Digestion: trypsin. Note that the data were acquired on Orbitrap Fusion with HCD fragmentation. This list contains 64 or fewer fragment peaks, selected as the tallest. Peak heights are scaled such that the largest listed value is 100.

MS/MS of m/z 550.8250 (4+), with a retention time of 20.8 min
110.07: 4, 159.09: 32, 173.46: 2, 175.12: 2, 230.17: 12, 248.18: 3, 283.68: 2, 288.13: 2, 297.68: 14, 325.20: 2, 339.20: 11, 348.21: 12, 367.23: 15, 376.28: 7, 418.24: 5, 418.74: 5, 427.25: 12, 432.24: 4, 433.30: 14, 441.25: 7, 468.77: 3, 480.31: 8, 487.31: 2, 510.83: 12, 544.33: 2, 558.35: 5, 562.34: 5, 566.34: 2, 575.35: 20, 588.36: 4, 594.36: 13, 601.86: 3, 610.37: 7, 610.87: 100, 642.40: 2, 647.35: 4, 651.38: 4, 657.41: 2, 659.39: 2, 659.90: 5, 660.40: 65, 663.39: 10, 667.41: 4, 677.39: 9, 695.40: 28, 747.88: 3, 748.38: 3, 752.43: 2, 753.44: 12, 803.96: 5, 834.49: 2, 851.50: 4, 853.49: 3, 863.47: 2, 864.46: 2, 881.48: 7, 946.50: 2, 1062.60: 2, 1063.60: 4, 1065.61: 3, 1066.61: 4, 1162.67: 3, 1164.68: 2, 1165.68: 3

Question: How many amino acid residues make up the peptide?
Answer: Number of residues: 13.

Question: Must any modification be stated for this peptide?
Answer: Yes; a TMT 6/10/11-plex tag on the N-terminus, a TMT 6/10/11-plex tag on K9 and a TMT 6/10/11-plex tag on K13.

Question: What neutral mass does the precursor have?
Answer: From (m/z − 1.00728) × 4 we get 2199.271 Da.

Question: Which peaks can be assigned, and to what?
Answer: 376.28: y1 +K[+229.1629], 433.30: y2 +G, 562.34: y3 +E, 663.39: y4 +T, 510.83: y5^2+ +K[+229.1629], 575.35: y6^2+ +E, 610.87: y7^2+ +A, 660.40: y8^2+ +V, 753.44: y9^2+ +W, 803.96: y10^2+ +T, 367.23: b1 +[+229.1629]-H, 480.31: b2 +I, 594.36: b3 +N, 297.68: b3^2+, 695.40: b4 +T, 348.21: b4^2+, 881.48: b5 +W, 441.25: b5^2+, 544.33: y3-H2O, 566.34: y6-H2O^2+, 601.86: y7-H2O^2+, 677.39: b4-H2O, 339.20: b4-H2O^2+, 863.47: b5-H2O, 864.46: b5-NH3, 432.24: b5-H2O^2+, 667.41: a4, 853.49: a5, 288.13: internal TW, 487.31: internal EK[+229.1629], 558.35: internal AEK[+229.1629], 588.36: internal EK[+229.1629]T, 657.41: internal VAEK[+229.1629], 659.39: internal AEK[+229.1629]T, 110.07: imm. H, 159.09: imm. W, 230.17: intact tag

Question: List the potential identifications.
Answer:
  [+229.1629]-HINTWVAEK[+229.1629]TEGK[+229.1629]	firm, 99%

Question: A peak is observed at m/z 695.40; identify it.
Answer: The ion b4 gives the peak at m/z 695.40; it corresponds to the first 4 residues (HINT), charge 1+.

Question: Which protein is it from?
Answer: Serpin B6 (SERPINB6, P35237), residues 133 to 145.

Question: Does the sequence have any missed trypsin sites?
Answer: 1: after K9.

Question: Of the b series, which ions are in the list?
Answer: b1, b2, b3, b4 and b5.